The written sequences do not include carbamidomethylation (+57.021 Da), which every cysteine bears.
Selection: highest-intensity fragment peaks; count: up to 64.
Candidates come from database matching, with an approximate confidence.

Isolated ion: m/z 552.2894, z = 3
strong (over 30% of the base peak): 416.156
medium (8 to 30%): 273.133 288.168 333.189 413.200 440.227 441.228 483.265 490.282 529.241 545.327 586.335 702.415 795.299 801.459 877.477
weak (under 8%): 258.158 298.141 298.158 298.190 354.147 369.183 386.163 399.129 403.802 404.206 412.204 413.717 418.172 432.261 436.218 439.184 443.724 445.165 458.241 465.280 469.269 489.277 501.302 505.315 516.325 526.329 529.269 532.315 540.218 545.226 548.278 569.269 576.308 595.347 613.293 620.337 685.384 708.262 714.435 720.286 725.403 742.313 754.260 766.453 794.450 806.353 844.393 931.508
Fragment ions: y2 333.19, internal PDIS 413.20, b3 416.16, y3 432.26, internal PGVW 440.23, y4 489.28, b4 529.24, y5 586.34, y6 714.44, y7 801.46
Shortlist:
1) DYHIPDISKPGVWK (almost certain)
Modified residues: none; Calculated monoisotopic mass: 1653.8515 Da; Intensity explained: 39%; Bond coverage: 8 of 13; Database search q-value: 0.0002; Observed mass: 1653.846 Da; Residues whose order the peaks leave open: D1-H3, P5-I7, W13-K14

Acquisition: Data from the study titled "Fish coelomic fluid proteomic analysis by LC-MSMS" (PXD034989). Cleavage enzyme: trypsin. Mass spectrometer: timsTOF Pro.